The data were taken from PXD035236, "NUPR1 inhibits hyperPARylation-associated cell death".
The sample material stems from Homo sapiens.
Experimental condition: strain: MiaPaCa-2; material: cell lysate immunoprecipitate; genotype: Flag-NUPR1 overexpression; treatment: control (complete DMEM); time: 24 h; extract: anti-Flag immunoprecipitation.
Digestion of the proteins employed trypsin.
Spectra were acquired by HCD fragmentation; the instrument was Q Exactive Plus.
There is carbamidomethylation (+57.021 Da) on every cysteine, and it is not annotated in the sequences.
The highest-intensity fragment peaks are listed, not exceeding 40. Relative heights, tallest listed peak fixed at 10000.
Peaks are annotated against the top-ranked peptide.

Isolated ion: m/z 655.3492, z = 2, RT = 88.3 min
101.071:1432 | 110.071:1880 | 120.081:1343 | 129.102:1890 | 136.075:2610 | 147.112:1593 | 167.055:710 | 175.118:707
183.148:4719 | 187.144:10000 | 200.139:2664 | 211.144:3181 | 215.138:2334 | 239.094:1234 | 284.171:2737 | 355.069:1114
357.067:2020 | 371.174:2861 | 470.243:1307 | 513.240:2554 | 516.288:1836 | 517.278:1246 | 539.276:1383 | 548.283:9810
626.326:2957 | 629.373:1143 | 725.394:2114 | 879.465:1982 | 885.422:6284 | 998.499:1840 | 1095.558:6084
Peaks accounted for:
y1 +K	147.112
y2 +H	284.171
y5 +GGD	513.240
y6 +I	626.326
y7 +V	725.394
y8 +C	885.422
y9 +L	998.499
y10 +P	1095.558
y10^2	548.283
b2 +TL	215.138
y1-H2O	129.102
y10-H2O^2	539.276
a2	187.144
int(LP-CO)	183.148
int(LP)	211.144
int(PLC)	371.174
int(PLCV)	470.243
H immonium	110.071
Call: TLPLCVIGGDHK (prob. 99%)
Molecular formula: C57H96N16O17S
Calculated monoisotopic mass: 1308.6860 Da
Precursor error: -1.6 ppm
Matched intensity: 77%
Residues the ladder does not order: T1-L2, G8-D10